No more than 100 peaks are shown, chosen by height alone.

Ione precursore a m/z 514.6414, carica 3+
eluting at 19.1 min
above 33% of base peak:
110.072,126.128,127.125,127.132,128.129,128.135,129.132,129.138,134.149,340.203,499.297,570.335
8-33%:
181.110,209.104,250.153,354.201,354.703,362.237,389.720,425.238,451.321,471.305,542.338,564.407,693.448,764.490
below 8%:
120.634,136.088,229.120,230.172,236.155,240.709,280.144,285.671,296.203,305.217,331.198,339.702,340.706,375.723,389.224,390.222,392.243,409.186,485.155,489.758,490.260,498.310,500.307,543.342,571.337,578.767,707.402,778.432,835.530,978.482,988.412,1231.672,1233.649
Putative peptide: (tmtpro)-GHAHAAEIK(tmtpro)
Conf.: high, 99%
Modified residues: a TMTpro tag on the N-terminus and a TMTpro tag on K9 | Formula: C56[13C]14H114N16[15N]4O18 | Theoretical neutral mass: 1540.8971 Da | Precursor mass error: +3.4 ppm | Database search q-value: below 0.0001 | Observed mass: 1540.902 Da
Matched peaks: y1 at 451.321 | y2 at 564.407 | y3 at 693.448 | y4 at 764.490 | y5 at 835.530 | b1 at 362.237 | b2 at 499.297 | b2^2 at 250.153 | b3 at 570.335 | b3^2 at 285.671 | b4^2 at 354.201 | b5 at 778.432 | b5^2 at 389.720 | b6^2 at 425.238 | b7^2 at 489.758 | a2 at 471.305 | a3 at 542.338 | int. HA-CO at 181.110 | int. HA at 209.104 | int. AHA at 280.144 | int. HAAE at 409.186 | imm(H) at 110.072 | tag ion at 305.217 | reporter at 126.128 | reporter at 127.125 | reporter at 127.132 | reporter at 128.129 | reporter at 128.135 | reporter at 129.132 | reporter at 129.138 | reporter at 134.149 | b4^2 M+1 at 354.703 | b5^2 M+1 at 390.222 | b7^2 M+1 at 490.260 | a3 M+1 at 543.342 | b3 M+1 at 571.337

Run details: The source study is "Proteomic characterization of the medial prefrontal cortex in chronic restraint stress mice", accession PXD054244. Source species: Mus musculus. Digestion was done with trypsin. Instrument = Orbitrap Fusion Lumos.